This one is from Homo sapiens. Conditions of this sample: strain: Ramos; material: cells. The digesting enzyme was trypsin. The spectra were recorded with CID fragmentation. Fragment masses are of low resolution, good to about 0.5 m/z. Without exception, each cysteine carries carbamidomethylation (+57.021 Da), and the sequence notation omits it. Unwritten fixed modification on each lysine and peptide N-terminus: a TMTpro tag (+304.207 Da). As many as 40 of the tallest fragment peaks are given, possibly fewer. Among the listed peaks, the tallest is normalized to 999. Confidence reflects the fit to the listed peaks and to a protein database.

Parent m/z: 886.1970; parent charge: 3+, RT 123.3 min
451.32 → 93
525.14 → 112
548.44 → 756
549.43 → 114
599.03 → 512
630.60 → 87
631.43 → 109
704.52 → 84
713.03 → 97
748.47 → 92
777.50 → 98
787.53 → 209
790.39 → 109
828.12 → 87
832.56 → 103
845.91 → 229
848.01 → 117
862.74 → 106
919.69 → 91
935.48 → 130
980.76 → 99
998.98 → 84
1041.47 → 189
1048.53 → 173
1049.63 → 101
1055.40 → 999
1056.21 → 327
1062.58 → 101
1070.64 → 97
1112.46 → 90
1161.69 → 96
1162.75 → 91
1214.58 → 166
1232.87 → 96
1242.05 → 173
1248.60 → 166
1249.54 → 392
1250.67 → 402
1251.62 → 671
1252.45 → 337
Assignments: 1055.40 b14 2+; 548.44 y2; 599.03 y5 2+; 1048.53 b7; 935.48 b6; 549.43 y2 iso1; 1049.63 b7 iso1; 980.76 y3; 777.50 b4; 713.03 y7 2+; 1232.87 b9; 1161.69 b8; 451.32 y1; 748.47 y8 2+; 1112.46 y15 2+
Proposed peptides:
- ETLESALIALDSEKPK (prob. 99%)
Calculated mass: 2655.5516 Da
Precursor mass error: +6.6 ppm
Share of listed intensity explained: 43%
Bonds covered: 10 of 15
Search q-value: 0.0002
Precursor neutral mass: 2655.569 Da
Order not shown by the fragments: T2-E4, S5-A6, L10-D11, S12-E13